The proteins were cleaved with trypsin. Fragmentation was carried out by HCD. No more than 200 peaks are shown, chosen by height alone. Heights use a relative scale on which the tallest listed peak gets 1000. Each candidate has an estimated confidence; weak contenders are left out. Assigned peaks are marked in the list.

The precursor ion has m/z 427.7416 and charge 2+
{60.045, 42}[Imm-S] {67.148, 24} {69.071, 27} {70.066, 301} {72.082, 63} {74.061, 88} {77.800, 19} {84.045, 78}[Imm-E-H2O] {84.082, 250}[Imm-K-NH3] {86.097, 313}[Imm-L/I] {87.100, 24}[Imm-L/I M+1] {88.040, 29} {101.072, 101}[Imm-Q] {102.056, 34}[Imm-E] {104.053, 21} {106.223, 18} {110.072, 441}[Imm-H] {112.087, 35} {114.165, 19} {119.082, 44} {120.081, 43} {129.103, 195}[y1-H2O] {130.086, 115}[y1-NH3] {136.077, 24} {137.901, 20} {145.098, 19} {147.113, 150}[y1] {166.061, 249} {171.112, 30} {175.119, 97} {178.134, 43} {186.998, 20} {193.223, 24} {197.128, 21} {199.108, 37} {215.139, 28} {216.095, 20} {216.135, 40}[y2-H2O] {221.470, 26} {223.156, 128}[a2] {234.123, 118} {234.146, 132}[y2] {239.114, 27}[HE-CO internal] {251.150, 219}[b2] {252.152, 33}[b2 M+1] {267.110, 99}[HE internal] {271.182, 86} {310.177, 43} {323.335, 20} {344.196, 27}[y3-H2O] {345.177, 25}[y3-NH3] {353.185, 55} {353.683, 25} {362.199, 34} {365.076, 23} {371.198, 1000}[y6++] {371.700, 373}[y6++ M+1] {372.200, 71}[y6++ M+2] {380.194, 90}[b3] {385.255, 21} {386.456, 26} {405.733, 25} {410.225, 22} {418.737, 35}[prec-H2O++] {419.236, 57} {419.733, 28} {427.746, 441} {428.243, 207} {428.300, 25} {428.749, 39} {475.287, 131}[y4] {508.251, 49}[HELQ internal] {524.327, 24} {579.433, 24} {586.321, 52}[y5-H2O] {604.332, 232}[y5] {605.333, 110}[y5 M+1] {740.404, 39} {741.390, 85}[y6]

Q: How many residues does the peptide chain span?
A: Residues: 7.

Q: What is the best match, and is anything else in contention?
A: IHELQSK 99%

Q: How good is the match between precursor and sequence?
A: Using the theoretical m/z of 427.7402, one obtains an error of +3.4 ppm.

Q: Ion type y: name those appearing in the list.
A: y1, y2, y4, y5 and y6.

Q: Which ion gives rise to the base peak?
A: Assignment for m/z 371.198: y6++, i.e. the last 6 residues (HELQSK), charge 2+.

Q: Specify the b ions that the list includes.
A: b2 and b3.